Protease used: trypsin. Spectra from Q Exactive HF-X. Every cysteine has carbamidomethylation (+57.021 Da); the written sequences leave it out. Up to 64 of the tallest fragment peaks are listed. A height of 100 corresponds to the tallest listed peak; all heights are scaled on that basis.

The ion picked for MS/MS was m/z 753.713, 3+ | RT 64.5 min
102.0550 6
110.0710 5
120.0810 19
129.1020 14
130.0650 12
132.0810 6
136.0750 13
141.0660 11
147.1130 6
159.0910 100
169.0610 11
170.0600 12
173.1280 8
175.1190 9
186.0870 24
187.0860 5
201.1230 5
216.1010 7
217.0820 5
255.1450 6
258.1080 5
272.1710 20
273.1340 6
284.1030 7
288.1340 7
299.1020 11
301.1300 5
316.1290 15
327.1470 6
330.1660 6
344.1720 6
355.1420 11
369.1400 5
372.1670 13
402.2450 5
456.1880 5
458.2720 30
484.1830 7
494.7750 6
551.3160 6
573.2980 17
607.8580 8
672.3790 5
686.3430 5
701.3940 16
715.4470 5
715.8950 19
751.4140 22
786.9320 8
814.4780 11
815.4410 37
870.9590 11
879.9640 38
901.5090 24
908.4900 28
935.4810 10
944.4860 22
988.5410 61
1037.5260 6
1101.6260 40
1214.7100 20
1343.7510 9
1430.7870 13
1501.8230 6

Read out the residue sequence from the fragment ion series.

Precursor: m/z 753.713; charge: 3+; neutral mass: 2258.117 Da.

Series: y; read from: C-terminus; start: water plus a proton (19.018):
y1 175.1190: +156.1012 = R
y2 272.1710: +97.0520 = P
y4 458.2720: +186.1010 = maybe S + V; order not shown
y5 573.2980: +115.0260 = D
y6 701.3940: +128.0960 = K
y7 814.4780: +113.0840 = L/I
y8 901.5090: +87.0310 = S
y9 988.5410: +87.0320 = S
y10 1101.6260: +113.0850 = L/I
y11 1214.7100: +113.0840 = L/I
y12 1343.7510: +129.0410 = E
y13 1430.7870: +87.0360 = S
y14 1501.8230: +71.0360 = A
Interval from the last y ion to the full peptide (MH+): 757.30 = an unresolved gap

b series (read from the N-terminus; start 1.007, a proton):
b2 186.0870: +185.0797 = maybe A + N, or G + Q; order not shown
b3 372.1670: +186.0800 = W

b 372.1670 plus y 1501.8230 differs from the neutral mass plus two protons by 386.14 = an unresolved gap

Combined: {185.0797}W{386.14}ASELLSSLKD{186.1010}PR. These steps give only the mass of each gap. Leu and Ile weigh the same, so both are written L.

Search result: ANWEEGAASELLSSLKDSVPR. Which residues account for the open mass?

AN accounts for the 185.0797 gap (calc. 185.080).
EEGA accounts for the 386.14 gap (calc. 386.144).
SV accounts for the 186.1010 gap (calc. 186.100).
Calculated mass 2258.118 Da; observed 2258.117 Da.

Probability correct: 99%
Explained peaks: {"y1 +R": 175.1190, "y2 +P": 272.1710, "y4 +SV": 458.2720, "y5 +D": 573.2980, "y6 +K": 701.3940, "y7 +L": 814.4780, "y8 +S": 901.5090, "y9 +S": 988.5410, "y9^2": 494.7750, "y10 +L": 1101.6260, "y10^2": 551.3160, "y11 +L": 1214.7100, "y11^2": 607.8580, "y12 +E": 1343.7510, "y12^2": 672.3790, "y13 +S": 1430.7870, "y13^2": 715.8950, "y14 +A": 1501.8230, "y14^2": 751.4140, "y15^2 +A": 786.9320, "y16^2 +G": 815.4410, "y17^2 +E": 879.9640, "y18^2 +E": 944.4860, "y19^2 +W": 1037.5260, "b2 +AN": 186.0870, "b3 +W": 372.1670, "y2-NH3": 255.1450, "y17-H2O^2": 870.9590, "y18-H2O^2": 935.4810, "b2-NH3": 169.0610, "b3-NH3": 355.1420, "b4-NH3": 484.1830, "a3": 344.1720, "int. LS-CO": 173.1280, "int. LS": 201.1230, "int. SE": 217.0820, "int. EGA": 258.1080, "int. NW-CO": 273.1340, "int. WE-CO": 288.1340, "int. NW": 301.1300, "int. WE": 316.1290, "int. SEL": 330.1660, "immonium E": 102.0550, "immonium W": 159.0910}